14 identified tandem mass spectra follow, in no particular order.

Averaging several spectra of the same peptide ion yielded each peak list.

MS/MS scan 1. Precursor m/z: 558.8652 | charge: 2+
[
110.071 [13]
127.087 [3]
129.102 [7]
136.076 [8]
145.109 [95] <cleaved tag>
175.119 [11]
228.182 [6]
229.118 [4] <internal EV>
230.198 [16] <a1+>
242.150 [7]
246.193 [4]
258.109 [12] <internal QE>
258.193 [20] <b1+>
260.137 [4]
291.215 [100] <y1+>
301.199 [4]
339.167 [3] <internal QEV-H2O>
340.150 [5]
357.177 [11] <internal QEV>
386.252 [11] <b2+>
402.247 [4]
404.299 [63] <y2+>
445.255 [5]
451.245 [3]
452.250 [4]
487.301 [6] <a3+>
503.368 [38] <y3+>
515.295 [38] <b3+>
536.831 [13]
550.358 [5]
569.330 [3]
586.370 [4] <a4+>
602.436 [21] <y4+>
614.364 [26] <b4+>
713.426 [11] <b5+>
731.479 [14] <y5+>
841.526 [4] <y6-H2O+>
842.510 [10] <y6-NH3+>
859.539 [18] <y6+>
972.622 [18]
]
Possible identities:
1. [+144.1021]-IQEVVIK[+144.1021], 99%
Matched intensity: 81% | Bond coverage: 6 of 6

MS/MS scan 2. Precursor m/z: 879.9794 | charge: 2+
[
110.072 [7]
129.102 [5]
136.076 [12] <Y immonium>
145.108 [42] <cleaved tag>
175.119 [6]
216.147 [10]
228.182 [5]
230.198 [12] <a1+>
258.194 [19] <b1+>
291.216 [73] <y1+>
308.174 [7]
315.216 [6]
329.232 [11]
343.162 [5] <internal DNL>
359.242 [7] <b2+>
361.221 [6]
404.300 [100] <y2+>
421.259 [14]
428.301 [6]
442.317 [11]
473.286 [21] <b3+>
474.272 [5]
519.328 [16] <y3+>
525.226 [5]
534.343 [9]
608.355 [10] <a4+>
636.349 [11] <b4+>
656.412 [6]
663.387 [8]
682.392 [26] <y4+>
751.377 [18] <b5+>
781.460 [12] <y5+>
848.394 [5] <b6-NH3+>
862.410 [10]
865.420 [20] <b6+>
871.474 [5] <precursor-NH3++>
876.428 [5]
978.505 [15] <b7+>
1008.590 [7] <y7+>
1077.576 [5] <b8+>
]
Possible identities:
1. [+144.1021]-LTNYDNLVYDIK[+144.1021], 99%
Matched intensity: 76% | Bond coverage: 11 of 11

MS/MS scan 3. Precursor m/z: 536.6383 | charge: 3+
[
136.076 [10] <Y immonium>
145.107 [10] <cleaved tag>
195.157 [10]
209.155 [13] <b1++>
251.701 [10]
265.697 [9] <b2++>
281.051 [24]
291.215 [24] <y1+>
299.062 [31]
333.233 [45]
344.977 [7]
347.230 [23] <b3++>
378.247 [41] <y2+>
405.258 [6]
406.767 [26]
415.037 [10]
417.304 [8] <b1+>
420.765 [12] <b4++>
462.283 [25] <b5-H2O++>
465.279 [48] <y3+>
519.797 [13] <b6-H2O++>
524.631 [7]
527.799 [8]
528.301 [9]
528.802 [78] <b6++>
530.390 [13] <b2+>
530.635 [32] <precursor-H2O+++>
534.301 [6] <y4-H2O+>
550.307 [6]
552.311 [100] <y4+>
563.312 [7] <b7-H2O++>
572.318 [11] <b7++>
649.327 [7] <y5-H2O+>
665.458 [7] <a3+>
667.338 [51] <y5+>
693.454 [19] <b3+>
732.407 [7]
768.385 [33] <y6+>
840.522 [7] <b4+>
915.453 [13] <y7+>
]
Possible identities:
1. [+144.1021]-K[+144.1021]IYFTDSSSK[+144.1021], 99%
Matched intensity: 75% | Bond coverage: 9 of 9

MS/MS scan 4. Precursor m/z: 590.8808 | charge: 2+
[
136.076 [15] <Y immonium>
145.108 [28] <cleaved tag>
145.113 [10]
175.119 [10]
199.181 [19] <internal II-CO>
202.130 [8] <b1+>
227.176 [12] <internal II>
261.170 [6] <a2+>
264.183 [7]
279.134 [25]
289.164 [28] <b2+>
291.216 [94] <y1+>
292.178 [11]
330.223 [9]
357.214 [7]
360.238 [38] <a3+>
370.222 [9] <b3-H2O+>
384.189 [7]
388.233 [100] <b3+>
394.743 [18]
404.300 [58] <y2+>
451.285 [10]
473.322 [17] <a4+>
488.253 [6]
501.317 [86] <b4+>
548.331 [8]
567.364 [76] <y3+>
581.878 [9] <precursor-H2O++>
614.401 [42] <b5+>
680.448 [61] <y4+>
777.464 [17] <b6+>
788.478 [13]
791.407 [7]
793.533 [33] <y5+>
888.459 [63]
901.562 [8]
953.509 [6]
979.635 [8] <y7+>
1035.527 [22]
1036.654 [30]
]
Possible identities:
1. [+144.1021]-GSVIIYIK[+144.1021], 99%
Matched intensity: 73% | Bond coverage: 7 of 7 | Protein match: Serine-repeat antigen protein 6 (SERA6, Q9TY96)

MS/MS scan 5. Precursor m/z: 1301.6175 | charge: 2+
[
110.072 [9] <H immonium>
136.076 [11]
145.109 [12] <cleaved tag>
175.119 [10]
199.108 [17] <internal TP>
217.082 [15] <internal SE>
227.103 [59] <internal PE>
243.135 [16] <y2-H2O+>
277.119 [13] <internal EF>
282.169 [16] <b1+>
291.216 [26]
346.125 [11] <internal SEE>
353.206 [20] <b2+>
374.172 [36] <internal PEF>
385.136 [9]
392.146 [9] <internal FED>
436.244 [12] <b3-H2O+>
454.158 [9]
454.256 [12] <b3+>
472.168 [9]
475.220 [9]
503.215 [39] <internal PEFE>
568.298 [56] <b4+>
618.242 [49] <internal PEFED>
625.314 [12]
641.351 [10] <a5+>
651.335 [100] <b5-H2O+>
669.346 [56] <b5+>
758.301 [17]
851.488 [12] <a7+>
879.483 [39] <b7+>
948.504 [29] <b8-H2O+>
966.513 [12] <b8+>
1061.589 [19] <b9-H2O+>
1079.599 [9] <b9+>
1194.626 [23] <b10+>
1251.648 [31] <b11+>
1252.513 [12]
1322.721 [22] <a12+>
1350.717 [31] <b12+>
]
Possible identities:
1. [+144.1021]-HATNTPISIDGVPEFEDGTSEEL, 99%
Matched intensity: 87% | Bond coverage: 11 of 22

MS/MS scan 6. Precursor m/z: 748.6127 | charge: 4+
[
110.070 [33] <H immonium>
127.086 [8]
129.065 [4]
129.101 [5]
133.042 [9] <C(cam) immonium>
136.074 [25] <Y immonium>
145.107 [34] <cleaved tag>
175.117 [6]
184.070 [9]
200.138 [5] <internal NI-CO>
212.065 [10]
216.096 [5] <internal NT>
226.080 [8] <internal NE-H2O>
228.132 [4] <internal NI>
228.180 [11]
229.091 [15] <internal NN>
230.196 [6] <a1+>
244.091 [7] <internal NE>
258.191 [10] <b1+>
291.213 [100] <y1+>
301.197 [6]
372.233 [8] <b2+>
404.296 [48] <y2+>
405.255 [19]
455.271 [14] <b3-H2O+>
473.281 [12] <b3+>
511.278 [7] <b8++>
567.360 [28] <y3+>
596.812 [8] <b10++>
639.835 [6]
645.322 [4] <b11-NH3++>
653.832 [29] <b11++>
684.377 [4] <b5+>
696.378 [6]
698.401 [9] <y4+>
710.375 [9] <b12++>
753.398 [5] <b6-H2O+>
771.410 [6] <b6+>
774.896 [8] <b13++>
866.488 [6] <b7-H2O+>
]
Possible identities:
1. [+144.1021]-INTPNSIHGNNIEC[+57.0215]NENNNMYLK[+144.1021], 99%
Matched intensity: 84% | Bond coverage: 14 of 22

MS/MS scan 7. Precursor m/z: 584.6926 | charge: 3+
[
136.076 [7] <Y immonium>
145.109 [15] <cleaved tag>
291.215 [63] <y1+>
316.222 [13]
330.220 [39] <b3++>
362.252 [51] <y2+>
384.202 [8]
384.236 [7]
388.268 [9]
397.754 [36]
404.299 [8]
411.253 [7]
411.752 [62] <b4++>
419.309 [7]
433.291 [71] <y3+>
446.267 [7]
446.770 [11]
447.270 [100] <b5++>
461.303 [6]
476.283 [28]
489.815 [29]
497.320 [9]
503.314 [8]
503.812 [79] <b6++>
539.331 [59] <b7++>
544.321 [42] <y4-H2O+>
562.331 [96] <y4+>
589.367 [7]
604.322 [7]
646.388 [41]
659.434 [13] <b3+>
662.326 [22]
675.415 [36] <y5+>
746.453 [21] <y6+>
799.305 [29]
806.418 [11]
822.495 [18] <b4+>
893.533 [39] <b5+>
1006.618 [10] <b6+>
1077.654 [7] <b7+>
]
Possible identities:
1. [+144.1021]-LK[+144.1021]EYALAIEAAK[+144.1021], 99%
Matched intensity: 73% | Bond coverage: 9 of 11

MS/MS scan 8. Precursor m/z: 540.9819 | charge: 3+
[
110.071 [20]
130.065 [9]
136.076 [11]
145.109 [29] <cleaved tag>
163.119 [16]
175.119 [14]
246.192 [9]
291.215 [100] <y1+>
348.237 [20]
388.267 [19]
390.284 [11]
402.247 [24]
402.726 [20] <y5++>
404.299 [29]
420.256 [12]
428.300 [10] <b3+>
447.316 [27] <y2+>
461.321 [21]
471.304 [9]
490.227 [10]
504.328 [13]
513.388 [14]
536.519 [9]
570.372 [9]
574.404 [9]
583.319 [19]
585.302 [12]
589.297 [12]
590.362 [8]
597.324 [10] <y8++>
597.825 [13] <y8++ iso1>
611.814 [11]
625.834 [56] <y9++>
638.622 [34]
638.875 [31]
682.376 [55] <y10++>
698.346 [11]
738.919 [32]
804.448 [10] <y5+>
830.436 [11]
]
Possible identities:
1. [+144.1021]-LLGIFENQDRK[+144.1021], 99%
Matched intensity: 41% | Bond coverage: 6 of 10

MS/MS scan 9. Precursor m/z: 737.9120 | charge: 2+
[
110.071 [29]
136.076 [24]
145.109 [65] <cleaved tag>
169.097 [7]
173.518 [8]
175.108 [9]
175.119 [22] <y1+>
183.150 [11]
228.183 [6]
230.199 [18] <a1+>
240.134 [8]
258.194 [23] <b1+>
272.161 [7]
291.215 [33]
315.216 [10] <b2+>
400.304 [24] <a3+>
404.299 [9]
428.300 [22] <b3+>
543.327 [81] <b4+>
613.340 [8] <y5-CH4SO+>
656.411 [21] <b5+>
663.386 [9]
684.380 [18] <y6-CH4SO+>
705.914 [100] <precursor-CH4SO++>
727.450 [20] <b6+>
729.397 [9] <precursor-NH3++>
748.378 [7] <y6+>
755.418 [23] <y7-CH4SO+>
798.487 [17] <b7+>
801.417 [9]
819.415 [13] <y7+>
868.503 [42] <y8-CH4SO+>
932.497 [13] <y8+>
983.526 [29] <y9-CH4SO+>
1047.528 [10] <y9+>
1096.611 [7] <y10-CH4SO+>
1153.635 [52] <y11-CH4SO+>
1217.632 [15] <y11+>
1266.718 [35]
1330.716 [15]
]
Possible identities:
1. [+144.1021]-IGLDLAALNM[+15.9949]QR, 99%
Matched intensity: 75% | Bond coverage: 8 of 11

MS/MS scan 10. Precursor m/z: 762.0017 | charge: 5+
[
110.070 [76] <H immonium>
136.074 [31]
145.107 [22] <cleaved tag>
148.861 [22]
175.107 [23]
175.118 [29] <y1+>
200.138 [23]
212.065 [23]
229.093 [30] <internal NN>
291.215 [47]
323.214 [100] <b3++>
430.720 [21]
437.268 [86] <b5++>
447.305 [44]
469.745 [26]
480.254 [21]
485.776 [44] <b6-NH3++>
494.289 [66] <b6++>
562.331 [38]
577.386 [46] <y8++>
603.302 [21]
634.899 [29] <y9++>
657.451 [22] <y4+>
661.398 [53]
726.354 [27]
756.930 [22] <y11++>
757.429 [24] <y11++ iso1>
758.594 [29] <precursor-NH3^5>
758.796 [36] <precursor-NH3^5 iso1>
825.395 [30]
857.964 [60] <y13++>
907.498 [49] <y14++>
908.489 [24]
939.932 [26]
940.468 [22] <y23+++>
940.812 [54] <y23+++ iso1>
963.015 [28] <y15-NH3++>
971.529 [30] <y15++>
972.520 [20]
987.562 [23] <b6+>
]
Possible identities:
1. [+144.1021]-LK[+144.1021]DLDNPENTNNAHQVSDEDDNLLRPIK[+144.1021]R, 90%
Matched intensity: 64% | Bond coverage: 11 of 28

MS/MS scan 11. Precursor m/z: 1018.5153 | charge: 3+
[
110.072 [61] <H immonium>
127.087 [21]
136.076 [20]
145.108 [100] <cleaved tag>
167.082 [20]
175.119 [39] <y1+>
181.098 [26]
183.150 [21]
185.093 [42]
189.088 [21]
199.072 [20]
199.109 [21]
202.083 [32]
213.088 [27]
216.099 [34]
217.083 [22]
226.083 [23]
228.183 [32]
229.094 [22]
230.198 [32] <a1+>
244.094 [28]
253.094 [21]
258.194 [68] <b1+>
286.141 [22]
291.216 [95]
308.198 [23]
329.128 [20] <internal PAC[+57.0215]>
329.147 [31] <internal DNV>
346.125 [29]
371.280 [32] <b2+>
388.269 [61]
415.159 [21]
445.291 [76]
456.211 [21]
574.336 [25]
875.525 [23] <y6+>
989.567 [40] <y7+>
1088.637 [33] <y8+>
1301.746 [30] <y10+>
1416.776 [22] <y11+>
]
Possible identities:
1. [+144.1021]-ILPAC[+57.0215]EENDNSIHDNVVNSNNIK[+144.1021]R, 90%
Matched intensity: 39% | Bond coverage: 8 of 23

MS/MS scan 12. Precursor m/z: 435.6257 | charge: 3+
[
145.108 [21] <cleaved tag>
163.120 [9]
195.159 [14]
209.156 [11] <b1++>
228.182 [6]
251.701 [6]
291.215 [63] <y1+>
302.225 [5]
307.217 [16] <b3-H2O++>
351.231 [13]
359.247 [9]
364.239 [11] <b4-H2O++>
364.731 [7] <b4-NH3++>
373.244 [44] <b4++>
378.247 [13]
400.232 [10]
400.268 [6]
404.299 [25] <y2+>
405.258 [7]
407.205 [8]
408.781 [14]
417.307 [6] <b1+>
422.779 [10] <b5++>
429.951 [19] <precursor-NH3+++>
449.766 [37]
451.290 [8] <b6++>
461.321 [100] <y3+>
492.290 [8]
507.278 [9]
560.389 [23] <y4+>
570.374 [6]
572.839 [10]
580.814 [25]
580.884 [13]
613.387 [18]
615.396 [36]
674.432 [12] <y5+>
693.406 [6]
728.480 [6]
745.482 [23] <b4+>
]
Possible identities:
1. [+144.1021]-K[+144.1021]ITNVGLK[+144.1021], 99%
Matched intensity: 57% | Bond coverage: 6 of 7

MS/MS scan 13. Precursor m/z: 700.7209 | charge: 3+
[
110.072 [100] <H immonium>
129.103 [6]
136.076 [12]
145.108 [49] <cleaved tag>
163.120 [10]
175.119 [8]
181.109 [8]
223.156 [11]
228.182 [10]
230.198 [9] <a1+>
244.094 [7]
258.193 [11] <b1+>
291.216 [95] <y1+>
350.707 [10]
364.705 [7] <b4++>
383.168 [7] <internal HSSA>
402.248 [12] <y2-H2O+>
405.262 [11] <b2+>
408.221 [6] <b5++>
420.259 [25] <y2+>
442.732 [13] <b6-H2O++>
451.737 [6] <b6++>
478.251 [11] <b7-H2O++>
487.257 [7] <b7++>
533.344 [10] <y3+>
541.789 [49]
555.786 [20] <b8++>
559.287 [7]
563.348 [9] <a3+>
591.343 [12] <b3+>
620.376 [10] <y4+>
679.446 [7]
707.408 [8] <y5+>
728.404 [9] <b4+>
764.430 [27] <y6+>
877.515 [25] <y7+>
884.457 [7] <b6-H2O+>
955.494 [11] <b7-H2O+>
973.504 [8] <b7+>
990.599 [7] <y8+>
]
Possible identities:
1. [+144.1021]-IFWHSSAHILGSSLEK[+144.1021], 99%
Matched intensity: 79% | Bond coverage: 15 of 15

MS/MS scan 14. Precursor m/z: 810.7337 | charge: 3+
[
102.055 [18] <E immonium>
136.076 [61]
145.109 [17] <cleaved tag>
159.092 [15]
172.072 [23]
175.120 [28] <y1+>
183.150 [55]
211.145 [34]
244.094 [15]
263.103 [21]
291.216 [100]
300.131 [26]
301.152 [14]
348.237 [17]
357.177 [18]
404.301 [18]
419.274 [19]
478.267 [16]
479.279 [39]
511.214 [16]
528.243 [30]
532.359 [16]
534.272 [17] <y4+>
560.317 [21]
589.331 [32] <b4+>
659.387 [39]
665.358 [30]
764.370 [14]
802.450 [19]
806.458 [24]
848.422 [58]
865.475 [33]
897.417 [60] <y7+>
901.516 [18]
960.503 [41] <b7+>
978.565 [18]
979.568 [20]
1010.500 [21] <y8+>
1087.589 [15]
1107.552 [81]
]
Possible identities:
1. [+144.1021]-LTTEEELFDTPLSFEEVMR, 90%
Matched intensity: 20% | Bond coverage: 6 of 18

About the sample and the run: The sample under study is from Plasmodium falciparum. MS/MS fragmentation: HCD.